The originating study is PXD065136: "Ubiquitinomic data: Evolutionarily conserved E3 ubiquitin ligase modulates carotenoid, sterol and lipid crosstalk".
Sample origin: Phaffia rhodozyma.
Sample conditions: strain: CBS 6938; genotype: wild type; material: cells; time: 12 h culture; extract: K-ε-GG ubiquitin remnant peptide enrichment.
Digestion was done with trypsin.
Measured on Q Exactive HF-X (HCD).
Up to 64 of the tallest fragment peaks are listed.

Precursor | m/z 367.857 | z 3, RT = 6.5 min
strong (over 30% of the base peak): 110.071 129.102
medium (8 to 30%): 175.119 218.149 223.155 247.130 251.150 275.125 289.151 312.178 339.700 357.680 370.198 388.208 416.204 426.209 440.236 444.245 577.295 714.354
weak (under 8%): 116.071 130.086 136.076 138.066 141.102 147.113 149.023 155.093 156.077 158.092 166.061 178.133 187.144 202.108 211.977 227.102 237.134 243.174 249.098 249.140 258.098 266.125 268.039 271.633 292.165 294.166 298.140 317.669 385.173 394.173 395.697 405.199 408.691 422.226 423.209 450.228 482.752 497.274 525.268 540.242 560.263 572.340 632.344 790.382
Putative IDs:
1. HIHHHQHR	confident, 99%
Formula: C47H68N22O10 | Theoretical neutral mass: 1100.5489 Da | Order not shown by the fragments: none
Assignments: immonium H 110.071, y1 175.119, y4 577.295, a2 223.155, y3 440.236, y4²⁺ 289.151, b3-H2O 370.198, y5²⁺ 357.680, b2 251.150, y6²⁺ 426.209, internal HH 275.125, y5 714.354, y2 312.178, b3 388.208, internal HH-CO 247.130, y7²⁺ 482.752, b4 525.268, a4 497.274, internal HQ 266.125, y4-NH3 560.263, b6²⁺ 395.697, y3-H2O 422.226, y3-NH3 423.209, y1-NH3 158.092, b6 790.382, y2-H2O 294.166, internal HHHQ 540.242